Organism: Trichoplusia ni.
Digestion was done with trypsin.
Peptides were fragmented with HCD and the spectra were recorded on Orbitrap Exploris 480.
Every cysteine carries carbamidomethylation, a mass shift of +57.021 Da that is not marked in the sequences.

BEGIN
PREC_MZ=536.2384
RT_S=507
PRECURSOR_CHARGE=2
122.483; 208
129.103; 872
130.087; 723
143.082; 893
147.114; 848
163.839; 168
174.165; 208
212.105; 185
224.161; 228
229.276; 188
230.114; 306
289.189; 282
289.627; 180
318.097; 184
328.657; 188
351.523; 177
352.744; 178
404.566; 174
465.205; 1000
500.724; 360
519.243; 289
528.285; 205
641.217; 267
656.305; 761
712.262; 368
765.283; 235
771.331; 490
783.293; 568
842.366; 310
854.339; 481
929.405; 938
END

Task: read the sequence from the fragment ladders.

From precursor m/z 536.2384 and charge 2+, the neutral mass comes to 1070.462 Da.

y fragments, read from the C-terminus, starting with one water and one proton (19.018):
y1 147.114: +128.096 = K
y3 289.189: +142.075 = perhaps A + A
y5 519.243: +230.054 = perhaps D + D
y6 656.305: +137.062 = H
y7 771.331: +115.026 = D
y8 842.366: +71.035 = A
y9 929.405: +87.039 = S
Going from the last y ion to the whole peptide (MH+): 142.06 = perhaps A + A

b ions: N-terminus first, starting mass one proton (1.007):
b2 143.082: +142.075 = perhaps A + A
b3 230.114: +87.032 = S
b ion 783.293: +553.179 = residues left unassigned
b ion 854.339: +71.046 = A
Going from the last b ion to the whole peptide (MH+ minus water): 199.12 = a gap that fits A + K (order open)

Across the two ladders, b 854.339 to the complement of y 147.114: 71.02 = A

These singly charged ions give only part of the sequence: (142.075 Da)SADH(230.054 Da)AAK.

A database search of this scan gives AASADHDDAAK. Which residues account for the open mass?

142.075: AA, 142.074 by calculation
230.054: DD, 230.054 by calculation
Calculated mass 1070.463 Da; observed 1070.462 Da.

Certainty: 99%
Fragment ions: 147.114 -> y1, 289.189 -> y3, 519.243 -> y5, 656.305 -> y6, 328.657 -> y6^2+, 771.331 -> y7, 842.366 -> y8, 929.405 -> y9, 465.205 -> y9^2+, 500.724 -> y10^2+, 143.082 -> b2, 230.114 -> b3, 783.293 -> b8, 854.339 -> b9, 129.103 -> y1-H2O, 130.087 -> y1-NH3, 212.105 -> b3-H2O, 765.283 -> b8-H2O